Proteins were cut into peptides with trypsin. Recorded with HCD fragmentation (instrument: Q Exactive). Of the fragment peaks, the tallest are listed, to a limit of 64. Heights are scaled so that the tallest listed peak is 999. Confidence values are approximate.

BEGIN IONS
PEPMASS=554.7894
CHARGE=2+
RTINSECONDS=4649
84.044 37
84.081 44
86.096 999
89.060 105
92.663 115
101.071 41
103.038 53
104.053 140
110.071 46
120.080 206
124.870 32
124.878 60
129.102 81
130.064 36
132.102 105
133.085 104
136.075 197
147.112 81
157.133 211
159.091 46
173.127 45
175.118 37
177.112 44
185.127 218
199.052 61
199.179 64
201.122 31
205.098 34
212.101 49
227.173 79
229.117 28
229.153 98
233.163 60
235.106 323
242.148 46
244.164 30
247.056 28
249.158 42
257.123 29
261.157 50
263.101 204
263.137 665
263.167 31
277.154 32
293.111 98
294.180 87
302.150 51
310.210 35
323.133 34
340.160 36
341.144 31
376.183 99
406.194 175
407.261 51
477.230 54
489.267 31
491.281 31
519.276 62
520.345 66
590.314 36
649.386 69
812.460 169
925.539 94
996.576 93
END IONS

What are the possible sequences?
#1 DFLLQQTML: 95%

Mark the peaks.
imm L/I = 86.10 | y2 = 263.14 | a2 = 235.11 | imm F = 120.08 | b2 = 263.10 | imm M = 104.05 | y1 = 132.10 | b3 = 376.18 | int. LL = 227.17 | int. LL-CO = 199.18 | int. FL-CO = 233.16 | int. FL = 261.16 | int. LQ = 242.15 | imm Q = 101.07 | imm Q-NH3 = 84.04 | b4 = 489.27 | int. QQ = 257.12